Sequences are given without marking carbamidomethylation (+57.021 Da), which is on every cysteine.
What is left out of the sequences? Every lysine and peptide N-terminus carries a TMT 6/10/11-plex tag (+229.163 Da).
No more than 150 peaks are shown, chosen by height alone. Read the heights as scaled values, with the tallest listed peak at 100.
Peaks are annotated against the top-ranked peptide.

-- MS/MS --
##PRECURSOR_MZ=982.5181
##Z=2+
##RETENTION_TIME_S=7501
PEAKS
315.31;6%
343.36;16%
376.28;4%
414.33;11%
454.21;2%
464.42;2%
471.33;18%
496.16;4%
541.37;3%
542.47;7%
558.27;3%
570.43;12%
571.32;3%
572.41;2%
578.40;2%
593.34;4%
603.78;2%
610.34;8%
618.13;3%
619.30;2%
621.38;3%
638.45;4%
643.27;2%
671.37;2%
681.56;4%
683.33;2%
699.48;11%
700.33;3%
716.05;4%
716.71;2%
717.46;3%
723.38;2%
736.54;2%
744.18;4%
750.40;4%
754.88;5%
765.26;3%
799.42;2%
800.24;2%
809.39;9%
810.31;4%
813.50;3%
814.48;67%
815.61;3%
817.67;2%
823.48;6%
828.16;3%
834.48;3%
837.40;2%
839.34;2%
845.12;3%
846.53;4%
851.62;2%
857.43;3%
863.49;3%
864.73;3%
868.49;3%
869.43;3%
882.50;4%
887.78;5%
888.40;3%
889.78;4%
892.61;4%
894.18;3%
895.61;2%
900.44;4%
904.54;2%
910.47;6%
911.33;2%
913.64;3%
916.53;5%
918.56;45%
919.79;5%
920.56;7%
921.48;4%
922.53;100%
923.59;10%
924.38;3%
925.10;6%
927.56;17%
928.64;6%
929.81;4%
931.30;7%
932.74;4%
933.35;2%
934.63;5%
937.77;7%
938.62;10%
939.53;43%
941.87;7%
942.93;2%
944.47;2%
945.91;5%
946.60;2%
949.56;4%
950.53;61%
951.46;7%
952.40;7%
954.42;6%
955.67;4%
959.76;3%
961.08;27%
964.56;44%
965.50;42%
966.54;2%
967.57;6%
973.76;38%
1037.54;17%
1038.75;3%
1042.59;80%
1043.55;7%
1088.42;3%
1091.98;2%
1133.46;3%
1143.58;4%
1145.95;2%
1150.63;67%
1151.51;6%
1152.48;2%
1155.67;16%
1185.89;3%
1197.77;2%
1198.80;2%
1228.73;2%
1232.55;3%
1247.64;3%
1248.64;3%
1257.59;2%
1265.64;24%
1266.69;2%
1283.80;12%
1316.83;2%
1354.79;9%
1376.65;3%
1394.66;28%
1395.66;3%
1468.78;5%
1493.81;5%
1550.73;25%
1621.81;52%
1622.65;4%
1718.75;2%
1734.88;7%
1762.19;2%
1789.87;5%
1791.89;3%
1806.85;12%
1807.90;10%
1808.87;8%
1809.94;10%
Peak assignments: [(315.31, "a(1)"), (343.36, "b(1)"), (414.33, "b(2)"), (471.33, "b(3)"), (542.47, "a(4)"), (570.43, "b(4)"), (571.32, "b(4) M+1"), (593.34, "y(5)-NH3"), (610.34, "y(5)"), (699.48, "b(5)"), (700.33, "b(5) M+1"), (809.39, "y(7)"), (810.31, "y(7) M+1"), (814.48, "b(6)"), (815.61, "b(6) M+1"), (904.54, "y(8)-H2O"), (922.53, "y(8)"), (923.59, "y(8) M+1"), (927.56, "b(7)"), (928.64, "b(7) M+1"), (973.76, "precursor-H2O 2+"), (1037.54, "y(9)"), (1042.59, "b(8)"), (1043.55, "b(8) M+1"), (1150.63, "y(10)"), (1151.51, "y(10) M+1"), (1155.67, "b(9)"), (1247.64, "y(11)-H2O"), (1248.64, "y(11)-NH3"), (1265.64, "y(11)"), (1283.80, "b(10)"), (1354.79, "b(11)"), (1376.65, "y(12)-H2O"), (1394.66, "y(12)"), (1395.66, "y(12) M+1"), (1468.78, "b(12)"), (1493.81, "y(13)"), (1550.73, "y(14)"), (1621.81, "y(15)"), (1622.65, "y(15) M+1"), (1789.87, "b(15)")]
Proposed peptides:
1) IAGVEDIDIQANSAYR - 99%
PTMs: only the fixed ones
Formula: C82[13C]4H139N22[15N]O29
Calculated monoisotopic mass: 1963.0214 Da
Share of listed intensity explained: 53%
Backbone bonds with an ion: 13 of 15
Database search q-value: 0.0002
Organism: Mus musculus
Stretches of unproven order: S13-Y15

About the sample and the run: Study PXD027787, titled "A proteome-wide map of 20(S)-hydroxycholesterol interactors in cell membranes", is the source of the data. Sample species: Mus musculus. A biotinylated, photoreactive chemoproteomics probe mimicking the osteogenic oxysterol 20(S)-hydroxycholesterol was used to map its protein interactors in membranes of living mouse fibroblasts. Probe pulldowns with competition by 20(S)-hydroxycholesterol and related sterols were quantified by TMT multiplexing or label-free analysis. Sample details: strain: NIH3T3; material: cell lysate; extract: biotinylated 20(S)-hydroxycholesterol probe pulldown; method: TMT6plex labelling, real-time search. The proteins underwent trypsin digestion. The experiment used CID for fragmentation. Fragment m/z values are accurate only to about 0.5.